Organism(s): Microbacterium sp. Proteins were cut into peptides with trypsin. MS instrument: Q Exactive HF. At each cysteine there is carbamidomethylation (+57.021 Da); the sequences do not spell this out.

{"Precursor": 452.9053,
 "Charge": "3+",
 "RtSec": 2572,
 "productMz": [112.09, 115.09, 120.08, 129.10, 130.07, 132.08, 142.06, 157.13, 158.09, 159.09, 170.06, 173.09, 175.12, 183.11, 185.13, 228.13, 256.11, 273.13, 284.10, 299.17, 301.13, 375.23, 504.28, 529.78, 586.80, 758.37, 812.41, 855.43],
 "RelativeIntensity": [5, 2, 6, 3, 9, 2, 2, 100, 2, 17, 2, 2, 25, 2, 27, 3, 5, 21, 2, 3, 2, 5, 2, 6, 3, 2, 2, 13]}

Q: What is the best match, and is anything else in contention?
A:
- ALNWPDRELSR | very high

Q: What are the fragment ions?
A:
mz,ion
157.13,a2
185.13,b2
175.12,y1
273.13,internal NW-CO
159.09,Imm-W
855.43,y7-NH3
529.78,y8^2
375.23,y3
112.09,Imm-R-NH3
299.17,b3
586.80,y9^2
228.13,internal LN
301.13,internal NW
504.28,y4
158.09,y1-NH3
758.37,y6-NH3

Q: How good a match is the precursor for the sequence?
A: Expected m/z 452.9055; deviation -0.4 ppm.

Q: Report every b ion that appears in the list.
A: b2 and b3.